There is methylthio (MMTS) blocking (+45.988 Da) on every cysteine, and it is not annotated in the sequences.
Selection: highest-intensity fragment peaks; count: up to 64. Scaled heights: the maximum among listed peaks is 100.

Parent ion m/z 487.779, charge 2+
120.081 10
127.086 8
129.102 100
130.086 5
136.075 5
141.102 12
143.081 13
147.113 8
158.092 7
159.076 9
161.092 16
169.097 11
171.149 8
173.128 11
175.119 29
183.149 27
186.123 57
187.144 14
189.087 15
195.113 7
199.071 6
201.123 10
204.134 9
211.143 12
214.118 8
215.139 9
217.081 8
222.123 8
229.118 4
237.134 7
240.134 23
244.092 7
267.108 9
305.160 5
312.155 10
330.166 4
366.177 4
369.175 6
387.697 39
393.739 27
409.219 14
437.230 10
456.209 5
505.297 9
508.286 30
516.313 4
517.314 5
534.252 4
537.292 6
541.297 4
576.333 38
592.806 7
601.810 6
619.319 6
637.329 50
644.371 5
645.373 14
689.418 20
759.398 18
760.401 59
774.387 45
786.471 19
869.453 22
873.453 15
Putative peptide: STPLATSLGK [very strong]
PTMs: none; Theoretical neutral mass: 973.5444 Da; Explained intensity: 32%; Bond coverage: 6 of 9; Source protein: Uncharacterized protein (AXG93_2381s1380, A0A176VQ56); Protein positions: 109-118; Measured neutral mass: 973.543 Da; Order taken from the database: S1-T2, T6-L8
Assignments: y1-H2O 129.102, y1-NH3 130.086, y1 147.113, a2 161.092, y2-H2O 186.123, b2 189.087, y2 204.134, y8++ 393.739, y5 505.297, y6 576.333, y7 689.418, y8 786.471

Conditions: The biological material was derived from Marchantia polymorpha. Peptides were generated by digestion with trypsin. Peptides were fragmented with HCD and the spectra were recorded on Orbitrap Exploris 480.